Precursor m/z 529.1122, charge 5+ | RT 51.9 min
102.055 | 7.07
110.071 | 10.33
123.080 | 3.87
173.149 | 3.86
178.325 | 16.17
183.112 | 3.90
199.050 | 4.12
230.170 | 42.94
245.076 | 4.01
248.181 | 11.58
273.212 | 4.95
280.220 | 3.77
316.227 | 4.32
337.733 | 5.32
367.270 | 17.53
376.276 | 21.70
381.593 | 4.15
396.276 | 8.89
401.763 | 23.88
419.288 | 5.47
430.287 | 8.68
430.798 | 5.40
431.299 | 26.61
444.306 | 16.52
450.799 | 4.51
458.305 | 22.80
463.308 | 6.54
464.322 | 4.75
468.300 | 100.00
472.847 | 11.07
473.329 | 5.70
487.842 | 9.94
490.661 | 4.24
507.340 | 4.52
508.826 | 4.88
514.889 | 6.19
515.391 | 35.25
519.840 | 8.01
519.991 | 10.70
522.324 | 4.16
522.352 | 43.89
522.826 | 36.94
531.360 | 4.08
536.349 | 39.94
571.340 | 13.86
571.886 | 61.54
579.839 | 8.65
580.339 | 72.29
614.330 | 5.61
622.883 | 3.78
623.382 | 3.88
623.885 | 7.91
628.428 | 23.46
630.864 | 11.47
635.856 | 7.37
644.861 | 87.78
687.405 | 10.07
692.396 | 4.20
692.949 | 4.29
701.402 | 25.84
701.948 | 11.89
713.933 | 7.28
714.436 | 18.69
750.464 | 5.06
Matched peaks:
376.28,y1 +K[TMT6plex]
367.27,y2(2+) +K[TMT6plex]
431.30,y3(2+) +Q
487.84,y4(2+) +L
571.34,y5(2+) +S[Phospho]
337.73,b2(2+) +[TMT6plex]-SK[TMT6plex]
401.76,b3(2+) +Q
458.31,b4(2+) +L
522.83,b5(2+) +E
580.34,b6(2+) +D
644.86,b7(2+) +E
701.40,b8(2+) +L
522.35,y5-H3PO4(2+)
571.89,y6-H3PO4(2+)
628.43,y7-H3PO4(2+)
692.95,y8-H3PO4(2+)
750.46,y9-H3PO4(2+)
635.86,b7-H2O(2+)
692.40,b8-H2O(2+)
245.08,internal ED
102.06,imm(E)
230.17,intact tag
Top candidate: [TMT6plex]-SK[TMT6plex]QLEDELVS[Phospho]LQK[TMT6plex]K[TMT6plex]
Estimated confidence: 99%
Modified residues: a TMT 6/10/11-plex tag on the N-terminus, a TMT 6/10/11-plex tag on K2, phosphorylation on S10, a TMT 6/10/11-plex tag on K13 and a TMT 6/10/11-plex tag on K14
Chemical formula: C103[13C]16H206N23[15N]4O36P
Error: -1.1 ppm
Bond coverage: 12 of 13
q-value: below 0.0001
Protein: Tropomyosin alpha-1 chain (Tpm1, P58771)
Location: 36-49
Protein's organism: Mus musculus
Measured neutral mass: 2640.525 Da

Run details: The analysed material came from Mus musculus. Recorded for this sample: strain: C57BL/6J; material: quadriceps muscle; extract: TiO2 phosphopeptide enrichment (acetyl-lysine flow-through); sex: female; mixed groups: young, aged, aged + Corylin, pooled reference. Enzymatic digestion was performed using trypsin. Mass spectrometer: Orbitrap Fusion Lumos.